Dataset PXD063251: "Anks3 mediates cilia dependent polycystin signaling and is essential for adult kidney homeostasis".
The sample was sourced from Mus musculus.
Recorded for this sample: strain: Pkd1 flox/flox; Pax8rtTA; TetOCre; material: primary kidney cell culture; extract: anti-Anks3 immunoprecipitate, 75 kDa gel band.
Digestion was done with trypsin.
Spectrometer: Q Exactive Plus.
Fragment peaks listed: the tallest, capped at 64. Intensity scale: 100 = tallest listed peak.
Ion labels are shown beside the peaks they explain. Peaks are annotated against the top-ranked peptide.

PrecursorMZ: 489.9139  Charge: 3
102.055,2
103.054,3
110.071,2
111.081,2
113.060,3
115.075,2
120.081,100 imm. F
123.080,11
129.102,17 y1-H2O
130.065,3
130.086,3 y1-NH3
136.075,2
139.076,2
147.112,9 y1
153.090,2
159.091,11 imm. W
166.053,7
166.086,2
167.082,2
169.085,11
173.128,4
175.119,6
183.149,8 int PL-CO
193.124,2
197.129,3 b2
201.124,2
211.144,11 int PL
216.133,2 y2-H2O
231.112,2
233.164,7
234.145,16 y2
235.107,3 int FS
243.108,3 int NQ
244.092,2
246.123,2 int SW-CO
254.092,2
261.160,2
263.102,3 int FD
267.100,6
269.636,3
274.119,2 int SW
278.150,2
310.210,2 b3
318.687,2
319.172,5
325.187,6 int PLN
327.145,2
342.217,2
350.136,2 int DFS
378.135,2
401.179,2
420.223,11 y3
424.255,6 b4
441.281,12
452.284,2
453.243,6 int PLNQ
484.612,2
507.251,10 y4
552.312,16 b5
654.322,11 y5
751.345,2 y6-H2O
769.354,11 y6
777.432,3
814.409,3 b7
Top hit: VPLNQFDFSWSK (0.99)
Backbone bonds with an ion: 10 of 11; Protein match: ATP-dependent RNA helicase DDX18 (Ddx18, Q8K363); Organism: Mus musculus; Neutral mass: 1466.720 Da